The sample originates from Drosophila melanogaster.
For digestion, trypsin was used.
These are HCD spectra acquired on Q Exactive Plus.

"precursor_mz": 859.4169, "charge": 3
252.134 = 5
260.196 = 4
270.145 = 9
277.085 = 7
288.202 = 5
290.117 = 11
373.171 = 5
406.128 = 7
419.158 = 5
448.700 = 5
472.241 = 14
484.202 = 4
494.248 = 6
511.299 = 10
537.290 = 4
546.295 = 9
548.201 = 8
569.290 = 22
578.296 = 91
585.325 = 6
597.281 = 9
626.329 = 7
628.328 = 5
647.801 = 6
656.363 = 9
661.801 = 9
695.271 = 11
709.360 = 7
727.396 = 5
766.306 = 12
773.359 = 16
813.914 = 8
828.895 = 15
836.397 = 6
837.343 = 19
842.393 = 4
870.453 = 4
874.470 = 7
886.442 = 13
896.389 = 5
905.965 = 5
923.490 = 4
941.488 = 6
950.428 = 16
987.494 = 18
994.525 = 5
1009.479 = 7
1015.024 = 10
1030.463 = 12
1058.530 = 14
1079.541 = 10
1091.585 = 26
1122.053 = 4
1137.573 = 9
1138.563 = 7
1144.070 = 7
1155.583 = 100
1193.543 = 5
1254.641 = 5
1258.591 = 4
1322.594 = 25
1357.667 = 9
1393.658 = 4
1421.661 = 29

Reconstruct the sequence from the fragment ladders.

Given a precursor m/z of 859.4169 and a charge of 3+, the neutral mass equals 2575.229 Da.

Start at 19.018 (water plus a proton) and follow the y series from the C-terminus:
y2 260.196: +241.178 = perhaps K + L/I (order unknown)
y4 511.299: +251.103 = perhaps H + N (order unknown)
y5 626.329: +115.030 = D
y6 773.359: +147.030 = M(+15.99)
y7 886.442: +113.083 = L/I
y8 987.494: +101.052 = T
y9 1058.530: +71.036 = A
y10 1155.583: +97.053 = P
y11 1254.641: +99.058 = V
MH+ exceeds the last y ion by 1321.60, corresponding to a gap (residues unknown)

b ions in order from the N-terminus, measured from a proton (1.007):
b(n) 290.117: +289.110 = a gap (residues unknown)
b(n) 419.158: +129.041 = E
b(n) 548.201: +129.043 = E
b(n) 695.271: +147.070 = F
b(n) 766.306: +71.035 = A
b(n) 837.343: +71.037 = A
b(n) 950.428: +113.085 = L/I
b(n) 1193.543: +243.115 = perhaps D + K, or G + W, or R + S (order unknown)
b(n) 1322.594: +129.051 = E
b(n) 1421.661: +99.067 = V

Sequence with mass gaps: (289.110 Da)EEFAAL(243.115 Da)EVPATLM[Oxidation]D(251.103 Da)(241.178 Da). Leu and Ile weigh the same, so both are written L.

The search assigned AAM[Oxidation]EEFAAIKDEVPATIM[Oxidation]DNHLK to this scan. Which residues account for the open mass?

AAM[Oxidation] accounts for the 289.110 gap (calc. 289.110).
KD accounts for the 243.115 gap (calc. 243.122).
NH accounts for the 251.103 gap (calc. 251.102).
LK accounts for the 241.178 gap (calc. 241.179).
The peptide's calculated mass is 2575.230 Da.

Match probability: 0.99
Peak labels: 1155.583 y10, 578.296 y10 2+, 1421.661 b13, 1091.585 y10-CH4SO, 1322.594 b12, 569.290 y10-H2O 2+, 837.343 b8, 987.494 y8, 773.359 y6, 950.428 b9, 1058.530 y9, 472.241 internal-KDEV, 886.442 y7, 766.306 b7, 695.271 b6, 290.117 b3, 1079.541 y19 2+, 511.299 y4, 1015.024 y18 2+, 1357.667 b13-CH4SO, 661.801 b12 2+, 270.145 internal-PAT, 1137.573 y10-H2O, 546.295 y10-CH4SO 2+, 597.281 b11 2+, 548.201 b5, 813.914 y14 2+, 277.085 internal-M[Oxidation]E, 1144.070 y20 2+, 1138.563 y10-NH3, 626.329 y5, 709.360 y6-CH4SO, 406.128 internal-M[Oxidation]EE, 494.248 y8 2+, 941.488 y17 2+, 373.171 internal-KDE, 905.965 y16 2+, 994.525 y9-CH4SO, 419.158 b4, 1254.641 y11, 252.134 internal-PAT-H2O, 1193.543 b11, 923.490 y8-CH4SO, 260.196 y2, 484.202 b5-CH4SO, 1393.658 a13, 1258.591 b12-CH4SO, 870.453 y15 2+